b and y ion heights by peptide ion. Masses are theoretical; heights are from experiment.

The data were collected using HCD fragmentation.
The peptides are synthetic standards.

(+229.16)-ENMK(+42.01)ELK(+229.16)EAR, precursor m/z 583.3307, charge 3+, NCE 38
123.582 : 2 = y2++ | 175.119 : 48 = y1 | 246.156 : 100 = y2 | 359.213 : 20 = b1
375.199 : 8 = y3 | 423.274 : 28 = y5++ | 473.256 : 19 = b2 | 487.795 : 4 = y6++
572.848 : 9 = y7++ | 604.296 : 14 = b3 | 638.368 : 7 = y8++ | 687.397 : 37 = b7++
695.390 : 30 = y9++ | 732.457 : 4 = y4 | 751.918 : 81 = b8++ | 774.402 : 18 = b4
787.437 : 37 = b9++ | 903.444 : 21 = b5 | 1016.528 : 5 = b6

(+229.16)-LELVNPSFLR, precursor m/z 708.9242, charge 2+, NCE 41
175.119 : 93 = y1 | 288.203 : 11 = y2 | 343.254 : 43 = b1 | 435.271 : 9 = y3
472.297 : 100 = b2 | 522.303 : 4 = y4 | 585.381 : 94 = b3 | 619.356 : 34 = y5
684.449 : 75 = b4 | 733.399 : 18 = y6 | 798.492 : 79 = b5 | 832.468 : 16 = y7
895.545 : 3 = b6 | 945.552 : 25 = y8 | 982.577 : 10 = b7 | 1074.594 : 24 = y9
1129.646 : 2 = b8

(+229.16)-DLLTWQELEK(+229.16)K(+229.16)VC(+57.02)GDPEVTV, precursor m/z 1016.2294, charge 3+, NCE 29
219.134 : 17 = y2 | 345.197 : 25 = b1 | 458.281 : 17 = b2 | 544.298 : 67 = y5
571.365 : 25 = b3 | 672.413 : 17 = b4 | 845.484 : 25 = y11++ | 857.993 : 17 = b10++
858.492 : 17 = b5 | 966.547 : 17 = y13++ | 1036.622 : 17 = b11++ | 1086.156 : 25 = b12++
1115.593 : 8 = b7 | 1166.171 : 8 = b13++ | 1238.661 : 8 = y17++ | 1252.195 : 100 = b15++
1351.746 : 8 = y19++ | 1357.720 : 8 = b9 | 1365.243 : 8 = b17++

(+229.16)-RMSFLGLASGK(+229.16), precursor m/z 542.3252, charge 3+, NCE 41
193.639 : 7 = b1++ | 260.668 : 4 = y3++ | 302.676 : 15 = b3++ | 376.210 : 13 = b4++
376.276 : 28 = y1 | 386.271 : 6 = b1 | 432.752 : 15 = b5++ | 433.297 : 63 = y2
461.263 : 66 = b6++ | 517.312 : 8 = b2 | 517.805 : 27 = b7++ | 520.329 : 100 = y3
553.323 : 10 = b8++ | 591.366 : 78 = y4 | 604.344 : 8 = b3 | 704.450 : 9 = y5
751.412 : 18 = b4 | 761.472 : 21 = y6 | 864.496 : 11 = b5 | 921.518 : 51 = b6
1034.602 : 7 = b7 | 1105.639 : 4 = b8

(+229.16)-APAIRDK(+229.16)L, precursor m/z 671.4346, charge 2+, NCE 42
301.207 : 100 = b1 | 369.745 : 4 = b5++ | 380.748 : 1 = y4++ | 398.260 : 5 = b2
427.258 : 11 = b6++ | 437.290 : 1 = y5++ | 469.297 : 20 = b3 | 489.360 : 62 = y2
521.335 : 21 = y7++ | 582.381 : 13 = b4 | 604.387 : 20 = y3 | 605.887 : 7 = b7++
738.482 : 8 = b5 | 760.488 : 5 = y4 | 853.509 : 21 = b6 | 873.572 : 2 = y5
944.609 : 3 = y6 | 1041.662 : 49 = y7

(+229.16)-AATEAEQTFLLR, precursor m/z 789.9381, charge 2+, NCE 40
175.119 : 100 = y1 | 288.203 : 21 = y2 | 301.207 : 60 = b1 | 372.244 : 34 = b2
401.287 : 9 = y3 | 473.292 : 16 = b3 | 548.355 : 8 = y4 | 602.335 : 40 = b4
649.403 : 5 = y5 | 673.372 : 33 = b5 | 777.462 : 15 = y6 | 802.414 : 29 = b6
906.504 : 3 = y7 | 930.473 : 12 = b7 | 977.541 : 11 = y8 | 1031.521 : 9 = b8
1106.584 : 4 = y9 | 1178.589 : 3 = b9 | 1207.632 : 5 = y10 | 1278.669 : 6 = y11

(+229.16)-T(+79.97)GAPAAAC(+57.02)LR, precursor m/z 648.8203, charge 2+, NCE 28
175.119 : 46 = y1 | 288.203 : 5 = y2 | 379.703 : 11 = y7++ | 411.184 : 82 = b1
448.234 : 5 = y3 | 468.206 : 12 = b2 | 519.271 : 11 = y4 | 539.243 : 92 = b3
590.308 : 10 = y5 | 707.333 : 6 = b5 | 758.398 : 100 = y7 | 778.370 : 13 = b6
829.435 : 11 = y8 | 849.407 : 12 = b7 | 886.456 : 82 = y9 | 1009.438 : 10 = b8
1122.522 : 5 = b9

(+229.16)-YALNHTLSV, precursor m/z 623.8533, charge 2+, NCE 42
118.086 : 1 = y1 | 205.118 : 6 = y2 | 392.222 : 18 = y7++ | 393.234 : 14 = b1
414.732 : 16 = b5++ | 464.271 : 27 = b2 | 465.256 : 9 = b6++ | 556.309 : 1 = y5
577.355 : 36 = b3 | 691.398 : 100 = b4 | 828.457 : 3 = b5

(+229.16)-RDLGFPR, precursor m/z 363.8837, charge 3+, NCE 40
136.589 : 6 = y2++ | 175.119 : 100 = y1 | 193.639 : 39 = b1++ | 210.124 : 3 = y3++
251.153 : 57 = b2++ | 272.172 : 76 = y2 | 307.695 : 8 = b3++ | 336.206 : 40 = b4++
386.271 : 3 = b1 | 409.740 : 4 = b5++ | 419.240 : 16 = y3 | 476.262 : 61 = y4
501.298 : 6 = b2 | 589.346 : 24 = y5 | 614.382 : 3 = b3 | 671.404 : 13 = b4
704.373 : 13 = y6

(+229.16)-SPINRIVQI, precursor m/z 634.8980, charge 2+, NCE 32
132.102 : 2 = y1 | 260.160 : 17 = y2 | 317.202 : 100 = b1 | 359.229 : 6 = y3
399.245 : 28 = b5++ | 455.787 : 14 = b6++ | 476.801 : 2 = y8++ | 505.321 : 28 = b7++
527.339 : 22 = b3 | 569.351 : 73 = b8++ | 628.414 : 4 = y5 | 641.382 : 8 = b4
742.457 : 4 = y6 | 797.483 : 2 = b5 | 855.541 : 3 = y7 | 910.567 : 2 = b6
952.594 : 74 = y8 | 1009.636 : 6 = b7

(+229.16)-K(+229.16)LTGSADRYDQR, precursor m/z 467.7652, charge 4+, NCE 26
175.119 : 2 = y1 | 294.218 : 2 = b1++ | 303.178 : 40 = y2 | 369.188 : 7 = y5++
418.204 : 1 = y3 | 429.931 : 3 = b8+++ | 473.310 : 2 = b5++ | 508.829 : 2 = b6++
522.628 : 100 = b10+++ | 565.314 : 4 = b11+++ | 566.342 : 10 = b7++ | 581.268 : 1 = y4
584.771 : 1 = y10++ | 641.313 : 2 = y11++

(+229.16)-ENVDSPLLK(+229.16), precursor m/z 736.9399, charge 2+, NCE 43
350.252 : 1 = y4++ | 359.213 : 55 = b1 | 376.276 : 77 = y1 | 473.256 : 63 = b2
489.360 : 38 = y2 | 572.324 : 22 = b3 | 602.444 : 7 = y3 | 687.351 : 100 = b4
699.497 : 45 = y4 | 774.383 : 31 = b5 | 786.529 : 36 = y5 | 871.436 : 9 = b6
901.556 : 10 = y6 | 984.520 : 16 = b7 | 1000.624 : 3 = y7 | 1097.604 : 6 = b8
1114.667 : 4 = y8